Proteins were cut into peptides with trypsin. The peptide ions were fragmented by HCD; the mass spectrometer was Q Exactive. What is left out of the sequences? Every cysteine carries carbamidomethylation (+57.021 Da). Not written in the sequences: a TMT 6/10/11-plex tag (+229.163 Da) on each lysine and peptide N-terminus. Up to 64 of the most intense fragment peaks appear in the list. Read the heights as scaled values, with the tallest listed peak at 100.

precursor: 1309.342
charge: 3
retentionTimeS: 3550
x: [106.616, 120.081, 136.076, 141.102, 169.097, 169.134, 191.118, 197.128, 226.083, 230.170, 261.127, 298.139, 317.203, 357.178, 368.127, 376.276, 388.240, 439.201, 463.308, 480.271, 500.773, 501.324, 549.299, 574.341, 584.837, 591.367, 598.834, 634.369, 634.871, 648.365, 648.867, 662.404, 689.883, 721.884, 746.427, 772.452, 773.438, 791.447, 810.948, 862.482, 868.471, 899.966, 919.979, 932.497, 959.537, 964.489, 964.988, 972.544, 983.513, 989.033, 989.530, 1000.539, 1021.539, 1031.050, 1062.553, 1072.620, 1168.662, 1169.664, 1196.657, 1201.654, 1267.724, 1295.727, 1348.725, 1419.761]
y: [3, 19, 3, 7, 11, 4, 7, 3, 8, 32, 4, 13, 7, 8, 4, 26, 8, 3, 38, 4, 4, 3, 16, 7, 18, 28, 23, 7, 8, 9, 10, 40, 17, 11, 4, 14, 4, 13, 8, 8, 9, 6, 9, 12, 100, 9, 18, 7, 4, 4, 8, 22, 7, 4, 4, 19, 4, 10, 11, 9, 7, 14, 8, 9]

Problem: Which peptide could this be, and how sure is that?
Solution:
#1 SAIRDNNPVVM(+15.99)LENELM(+15.99)YGVAFELPAEAQSK, 99%

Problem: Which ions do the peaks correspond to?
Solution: immonium F = 120.081 | immonium Y = 136.076 | int(PA-28) = 141.102 | int(PA) = 169.097 | int(PV-28) = 169.134 | int(PV) = 197.128 | tag ion = 230.170 | int(M(+15.99)L) = 261.127 | int(PAE) = 298.139 | b1 = 317.203 | int(LEN) = 357.178 | int(M(+15.99)YG) = 368.127 | y1 = 376.276 | b2 = 388.240 | y2 = 463.308 | y7(2+) = 480.271 | b7(2+) = 500.773 | b3 = 501.324 | b8(2+) = 549.299 | y3-17 = 574.341 | y3 = 591.367 | b9(2+) = 598.834 | b10(2+) = 648.365 | b10(2+)+i = 648.867 | y4 = 662.404 | b11(2+) = 721.884 | b5 = 772.452 | y5-18 = 773.438 | y5 = 791.447 | y6 = 862.482 | b14(2+) = 899.966 | y7 = 959.537 | b15(2+) = 964.489 | b15(2+)+i = 964.988 | a7 = 972.544 | b7-17 = 983.513 | b7 = 1000.539 | y8 = 1072.620 | a9 = 1168.662 | b9 = 1196.657 | y9 = 1201.654 | a10 = 1267.724 | b10 = 1295.727 | y10 = 1348.725 | y11 = 1419.761